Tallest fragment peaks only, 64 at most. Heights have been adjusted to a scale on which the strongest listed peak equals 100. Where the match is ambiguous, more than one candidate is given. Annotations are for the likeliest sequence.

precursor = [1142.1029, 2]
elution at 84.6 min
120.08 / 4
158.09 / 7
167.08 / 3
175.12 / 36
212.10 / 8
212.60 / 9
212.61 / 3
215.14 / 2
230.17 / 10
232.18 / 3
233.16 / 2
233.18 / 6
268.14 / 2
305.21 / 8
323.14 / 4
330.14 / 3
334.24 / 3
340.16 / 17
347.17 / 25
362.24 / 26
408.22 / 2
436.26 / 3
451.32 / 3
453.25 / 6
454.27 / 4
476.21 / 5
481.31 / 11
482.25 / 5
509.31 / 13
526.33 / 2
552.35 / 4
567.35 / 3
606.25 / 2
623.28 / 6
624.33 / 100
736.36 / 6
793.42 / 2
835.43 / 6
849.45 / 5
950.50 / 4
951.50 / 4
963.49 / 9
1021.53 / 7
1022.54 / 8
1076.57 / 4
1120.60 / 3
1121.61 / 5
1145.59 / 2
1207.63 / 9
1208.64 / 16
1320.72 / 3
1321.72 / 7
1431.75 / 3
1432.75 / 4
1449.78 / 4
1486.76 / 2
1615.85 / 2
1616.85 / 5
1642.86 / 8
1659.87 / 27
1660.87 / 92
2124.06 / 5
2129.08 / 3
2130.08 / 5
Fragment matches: y1 at 175.12 | y3 at 347.17 | y4 at 476.21 | y5 at 623.28 | y6 at 736.36 | y7 at 849.45 | y8 at 950.50 | y9 at 1021.53 | y10 at 1120.60 | y11 at 1207.63 | y12 at 1320.72 | y15 at 1659.87 | b1 at 362.24 | b2 at 509.31 | b3 at 624.33 | b5 at 835.43 | b6 at 963.49 | b7 at 1076.57 | y1-NH3 at 158.09 | y3-NH3 at 330.14 | y5-NH3 at 606.25 | y13-NH3 at 1431.75 | b8-H2O at 1145.59 | a1 at 334.24 | a2 at 481.31 | int PN at 212.10 | int TL at 215.14 | int PNQ at 340.16 | int PNQI at 453.25 | immonium F at 120.08 | tag ion at 305.21 | y8 13C at 951.50 | y9 13C at 1022.54 | y10 13C at 1121.61 | y13-NH3 13C at 1432.75
Plausible peptides:
1) [TMTpro]-GFDPNQISVATLLFEGDR - secure, 99%
Modified residues: a TMTpro tag on the N-terminus
Calculated mass: 2282.1868 Da
Precursor error: +2.0 ppm
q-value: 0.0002
From protein: Alkyldihydroxyacetonephosphate synthase, peroxisomal (Agps, Q9EQR2)
Protein positions: 443-460
Order taken from the database: P4-N5, G16-D17

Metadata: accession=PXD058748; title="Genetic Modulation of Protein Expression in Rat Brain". The sample is from Rattus norvegicus. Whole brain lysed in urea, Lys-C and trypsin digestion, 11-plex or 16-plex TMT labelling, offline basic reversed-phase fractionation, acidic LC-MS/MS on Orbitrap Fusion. The proteins were cleaved with trypsin. MS/MS on Orbitrap Fusion, fragmentation by HCD.